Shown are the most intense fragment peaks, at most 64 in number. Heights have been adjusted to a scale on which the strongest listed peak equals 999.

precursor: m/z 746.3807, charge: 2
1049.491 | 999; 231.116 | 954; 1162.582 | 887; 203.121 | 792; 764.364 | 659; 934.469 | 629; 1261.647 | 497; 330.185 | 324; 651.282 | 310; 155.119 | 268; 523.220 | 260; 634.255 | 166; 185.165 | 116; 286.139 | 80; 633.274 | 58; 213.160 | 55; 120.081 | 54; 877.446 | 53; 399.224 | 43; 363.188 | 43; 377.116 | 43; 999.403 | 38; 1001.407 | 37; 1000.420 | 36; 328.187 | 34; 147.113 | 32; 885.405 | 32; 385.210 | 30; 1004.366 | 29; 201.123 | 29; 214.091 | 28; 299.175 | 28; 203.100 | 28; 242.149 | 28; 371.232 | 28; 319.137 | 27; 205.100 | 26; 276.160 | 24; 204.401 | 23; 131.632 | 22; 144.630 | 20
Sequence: VMVLDGIIQC(cam)SEK
Conf.: very high, 99%
Next best: none
Mods: carbamidomethylation on C10
Elemental formula: C63H110N16O21S2
Calculated monoisotopic mass: 1490.7473 Da
Precursor mass error: -0.3 ppm
Bonds covered: 10 of 12
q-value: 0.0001
Protein: Spermidine synthase (LOC113497424, A0A7E5VXC7)
Protein positions: 50-62
Peak identities:
1049.491 | 999 y9; 231.116 | 954 b2; 1162.582 | 887 y10; 203.121 | 792 a2; 764.364 | 659 y6; 934.469 | 629 y8; 1261.647 | 497 y11; 330.185 | 324 b3; 651.282 | 310 y5; 155.119 | 268 ?; 523.220 | 260 y4; 634.255 | 166 y5-NH3; 185.165 | 116 internal-VL-CO; 286.139 | 80 internal-LDG; 633.274 | 58 y5-H2O; 213.160 | 55 internal-VL; 120.081 | 54 ?; 877.446 | 53 y7; 399.224 | 43 internal-LDGI; 363.188 | 43 y3; 377.116 | 43 internal-C(cam)SE; 999.403 | 38 ?; 1001.407 | 37 ?; 1000.420 | 36 ?; 328.187 | 34 internal-VLD; 147.113 | 32 y1; 885.405 | 32 ?; 385.210 | 30 internal-VLDG; 1004.366 | 29 ?; 201.123 | 29 ?; 214.091 | 28 ?; 299.175 | 28 ?; 203.100 | 28 ?; 242.149 | 28 internal-IQ; 371.232 | 28 ?; 319.137 | 27 ?; 205.100 | 26 ?; 276.160 | 24 ?; 204.401 | 23 ?; 131.632 | 22 ?; 144.630 | 20 ?

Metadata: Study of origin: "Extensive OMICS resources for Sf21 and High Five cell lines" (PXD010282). Species listed for the study: Spodoptera frugiperda and Trichoplusia ni. Conditions of this sample: strain: High Five; material: cells; extract: tryptic peptides, high pH reversed-phase prefractionated; method: MaxQuant Andromeda peak list, HCD FTMS. Proteolysis was carried out with trypsin. The software merged each recognised isotope cluster into one peak at charge 1.